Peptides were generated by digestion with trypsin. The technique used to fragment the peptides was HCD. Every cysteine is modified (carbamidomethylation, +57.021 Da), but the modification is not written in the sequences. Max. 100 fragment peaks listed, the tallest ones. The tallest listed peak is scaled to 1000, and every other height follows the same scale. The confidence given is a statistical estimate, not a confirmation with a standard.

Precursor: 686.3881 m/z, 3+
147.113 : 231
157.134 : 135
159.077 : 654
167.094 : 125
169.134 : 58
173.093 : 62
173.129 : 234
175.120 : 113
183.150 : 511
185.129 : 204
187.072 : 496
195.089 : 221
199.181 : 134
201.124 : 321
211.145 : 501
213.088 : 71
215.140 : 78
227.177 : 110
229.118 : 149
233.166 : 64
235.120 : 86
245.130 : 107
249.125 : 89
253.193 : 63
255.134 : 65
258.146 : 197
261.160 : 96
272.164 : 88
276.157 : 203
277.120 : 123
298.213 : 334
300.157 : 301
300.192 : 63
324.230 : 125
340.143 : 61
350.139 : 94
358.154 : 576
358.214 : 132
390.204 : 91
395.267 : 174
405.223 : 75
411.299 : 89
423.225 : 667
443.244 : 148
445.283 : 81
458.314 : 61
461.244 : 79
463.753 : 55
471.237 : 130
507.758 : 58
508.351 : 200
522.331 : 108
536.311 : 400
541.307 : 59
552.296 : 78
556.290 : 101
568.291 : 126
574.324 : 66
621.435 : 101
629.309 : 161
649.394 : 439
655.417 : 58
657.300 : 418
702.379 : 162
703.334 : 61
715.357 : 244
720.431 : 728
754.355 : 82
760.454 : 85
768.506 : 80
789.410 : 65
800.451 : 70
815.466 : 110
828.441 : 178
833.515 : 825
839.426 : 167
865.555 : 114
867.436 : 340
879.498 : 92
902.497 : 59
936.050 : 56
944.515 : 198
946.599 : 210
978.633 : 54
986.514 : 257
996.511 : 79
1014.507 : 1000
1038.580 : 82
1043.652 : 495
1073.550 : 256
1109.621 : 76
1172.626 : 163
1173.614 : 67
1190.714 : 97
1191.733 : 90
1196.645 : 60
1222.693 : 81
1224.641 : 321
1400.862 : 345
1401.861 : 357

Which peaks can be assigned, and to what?
y1	147.113
AI-CO internal	157.134
a2	159.077
GH-CO internal	167.094
PL-CO internal	183.150
AI internal	185.129
b2	187.072
GH internal	195.089
LL-CO internal	199.181
PL internal	211.145
LL internal	227.177
LF-CO internal	233.166
HP internal	235.120
FP internal	245.130
FE-CO internal	249.125
y2-H2O	258.146
LF internal	261.160
a3	272.164
y2	276.157
FE internal	277.120
LLA internal	298.213
b3	300.157
PLL internal	324.230
YGH internal	358.154
PLF internal	358.214
IFE internal	390.204
PLLA internal	395.267
GHPL internal	405.223
LLAL internal	411.299
y3	423.225
ALIF internal	445.283
IYGH internal	471.237
b9++	507.758
PLLAL internal	508.351
y9++	522.331
y4	536.311
b10++	556.290
PLLALI internal	621.435
a6	629.309
y5	649.394
b6	657.300
y6	720.431
b7	754.355
y13-H2O++	760.454
y7	833.515
b8	867.436
y15++	879.498
y16++	936.050
y8	946.599
a9	986.514
b9	1014.507
y9	1043.652
y10	1190.714
a11	1196.645
b11	1224.641
y12	1400.862
y12 iso1	1401.861

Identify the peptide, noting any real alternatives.
DAIYGHPLFPLLALIFEK
Conf.: 99%
Alternative assignments: none close